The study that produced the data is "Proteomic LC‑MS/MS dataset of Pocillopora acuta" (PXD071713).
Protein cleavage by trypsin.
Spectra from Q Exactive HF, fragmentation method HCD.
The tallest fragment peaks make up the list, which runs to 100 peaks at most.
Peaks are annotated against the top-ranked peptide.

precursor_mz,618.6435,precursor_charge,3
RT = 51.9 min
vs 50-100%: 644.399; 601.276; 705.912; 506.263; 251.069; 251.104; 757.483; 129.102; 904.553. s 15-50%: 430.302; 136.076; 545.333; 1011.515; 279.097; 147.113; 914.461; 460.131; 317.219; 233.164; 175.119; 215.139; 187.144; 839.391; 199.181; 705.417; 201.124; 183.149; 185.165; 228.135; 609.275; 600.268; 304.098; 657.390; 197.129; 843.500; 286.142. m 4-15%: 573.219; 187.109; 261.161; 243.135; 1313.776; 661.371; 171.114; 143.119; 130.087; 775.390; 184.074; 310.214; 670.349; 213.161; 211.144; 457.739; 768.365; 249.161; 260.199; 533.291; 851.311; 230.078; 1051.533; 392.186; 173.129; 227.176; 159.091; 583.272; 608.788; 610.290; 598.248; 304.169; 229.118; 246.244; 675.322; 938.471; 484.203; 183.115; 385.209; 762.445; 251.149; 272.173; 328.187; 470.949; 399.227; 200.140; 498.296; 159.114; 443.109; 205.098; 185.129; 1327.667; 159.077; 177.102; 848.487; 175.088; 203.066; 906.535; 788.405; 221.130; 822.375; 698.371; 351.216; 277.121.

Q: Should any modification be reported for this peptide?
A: No modification to report.

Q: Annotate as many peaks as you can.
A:
129.102  y1-H2O
130.087  y1-NH3
136.076  Imm-Y
147.113  y1
159.114  y3 2+
251.104  a2
260.199  y2
279.097  b2
286.142  internal DLG
317.219  y3
328.187  internal LVD
385.209  internal VDLG
392.186  b3
399.227  internal DLGL
430.302  y4
460.131  internal NDDD
545.333  y5
644.399  y6
757.483  y7
788.405  y14 2+
851.311  b7
904.553  y8

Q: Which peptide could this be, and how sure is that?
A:
1. DYLNDDDVFLVDLGLK	confident, 99%

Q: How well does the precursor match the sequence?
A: We calculate m/z 618.6438, so the error is -0.4 ppm.

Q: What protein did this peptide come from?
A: Gelsolin-like domain-containing protein (pdam_00008585, A0A3M6U857, Pocillopora damicornis), residues 184 to 199 (other genes whose proteins hold it: 1).

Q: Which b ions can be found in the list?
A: b2, b3 and b7.